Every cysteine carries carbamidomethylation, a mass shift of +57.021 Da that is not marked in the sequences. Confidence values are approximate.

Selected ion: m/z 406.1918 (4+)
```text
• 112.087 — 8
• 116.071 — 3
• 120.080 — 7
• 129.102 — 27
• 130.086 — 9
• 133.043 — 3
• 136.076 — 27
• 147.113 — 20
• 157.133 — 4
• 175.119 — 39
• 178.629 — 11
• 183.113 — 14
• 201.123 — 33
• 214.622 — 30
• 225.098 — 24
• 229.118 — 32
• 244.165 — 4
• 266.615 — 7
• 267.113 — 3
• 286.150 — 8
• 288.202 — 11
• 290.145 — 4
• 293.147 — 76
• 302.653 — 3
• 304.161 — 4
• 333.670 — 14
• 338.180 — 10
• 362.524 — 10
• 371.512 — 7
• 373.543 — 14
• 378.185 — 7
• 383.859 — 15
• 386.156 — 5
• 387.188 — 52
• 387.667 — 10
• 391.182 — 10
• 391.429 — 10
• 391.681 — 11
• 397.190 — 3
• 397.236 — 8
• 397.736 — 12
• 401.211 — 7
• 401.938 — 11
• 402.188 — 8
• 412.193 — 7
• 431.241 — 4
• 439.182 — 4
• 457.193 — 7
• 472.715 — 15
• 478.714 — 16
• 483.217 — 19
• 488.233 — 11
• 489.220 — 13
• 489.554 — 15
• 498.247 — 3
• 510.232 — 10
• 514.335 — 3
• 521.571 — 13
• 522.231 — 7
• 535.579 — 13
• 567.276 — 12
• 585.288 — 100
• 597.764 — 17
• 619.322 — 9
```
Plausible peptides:
1. RRDSYYDRGYDR (prob. 99%)
Modifications: none
Molecular formula: C68H100N24O23
Calculated monoisotopic mass: 1620.7393 Da
Error: -0.8 ppm
Source protein: Transformer-2 protein homolog alpha (TRA2A, Q13595)
Protein's organism: Homo sapiens
Precursor neutral mass: 1620.738 Da
Residues the ladder does not order: R2-D3, S4-Y5, G9-Y10
Ions assigned:
175.12  y1+
214.62  b3++
136.08  Imm-Y
483.22  b11+++
597.76  y9++
478.71  b7++
489.55  y11+++ M+1
472.72  y7++
333.67  y5++
489.22  y11+++
401.94  precursor-NH3++++
510.23  y4+
391.18  y6++
112.09  Imm-R-NH3
402.19  precursor-NH3++++ M+1
522.23  internal-RDSY
412.19  b6-H2O++
371.51  b8+++
290.15  y2+
498.25  b4-NH3+

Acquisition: Organism: Homo sapiens. Sample details: strain: U2OS; treatment: hydroxyurea; time: 2 h; extract: His10-SUMO-2 conjugate purification (denaturing). Peptides were produced with trypsin as the protease. The peptide ions were fragmented by HCD.